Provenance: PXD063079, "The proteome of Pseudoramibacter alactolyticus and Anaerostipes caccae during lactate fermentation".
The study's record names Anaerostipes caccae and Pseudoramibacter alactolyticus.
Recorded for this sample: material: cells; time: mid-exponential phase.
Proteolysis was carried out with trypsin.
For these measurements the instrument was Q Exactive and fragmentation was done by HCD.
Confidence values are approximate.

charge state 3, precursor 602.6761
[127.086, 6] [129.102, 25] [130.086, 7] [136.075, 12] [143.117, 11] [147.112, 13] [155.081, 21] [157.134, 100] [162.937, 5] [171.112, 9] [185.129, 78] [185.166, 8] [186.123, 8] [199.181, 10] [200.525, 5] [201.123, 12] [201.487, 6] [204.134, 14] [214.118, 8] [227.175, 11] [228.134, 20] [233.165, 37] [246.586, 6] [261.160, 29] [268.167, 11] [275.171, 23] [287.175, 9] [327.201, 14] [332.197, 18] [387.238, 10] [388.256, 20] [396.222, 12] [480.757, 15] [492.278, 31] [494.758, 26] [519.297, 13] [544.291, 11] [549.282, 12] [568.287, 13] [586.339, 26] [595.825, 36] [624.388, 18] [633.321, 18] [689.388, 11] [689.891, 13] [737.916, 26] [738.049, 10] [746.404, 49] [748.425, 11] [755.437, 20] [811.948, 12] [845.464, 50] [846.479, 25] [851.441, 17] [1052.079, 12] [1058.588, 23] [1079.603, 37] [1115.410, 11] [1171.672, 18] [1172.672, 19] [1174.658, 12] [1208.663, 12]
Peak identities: 147.112 y1 +K | 204.134 y2 +G | 275.171 y3 +A | 388.256 y4 +I | 624.388 y6 +HV | 1079.603 y11 | 689.388 y14++ +GIQ | 737.916 y15++ +P | 492.278 y15+++ | 185.129 b2 +AI | 332.197 b3 +F | 129.102 y1-H2O | 130.086 y1-NH3 | 186.123 y2-H2O | 595.825 y12-NH3++ | 157.134 a2 | 268.167 int(PGI) | 396.222 int(PGIQ) | 689.891 y14++ iso1
Possible peptides:
* AIFPGIQGGPLMHVIAGK (0.99)
Modifications: none | Calculated monoisotopic mass: 1805.0022 Da | Precursor error: +2.4 ppm | Backbone bonds with an ion: 9 of 17 | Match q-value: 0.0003 | From protein: Serine hydroxymethyltransferase (glyA, B0MCR5) | Measured neutral mass: 1805.006 Da | Order taken from the database: A1-I2, G5-Q7, G8-M12, H13-V14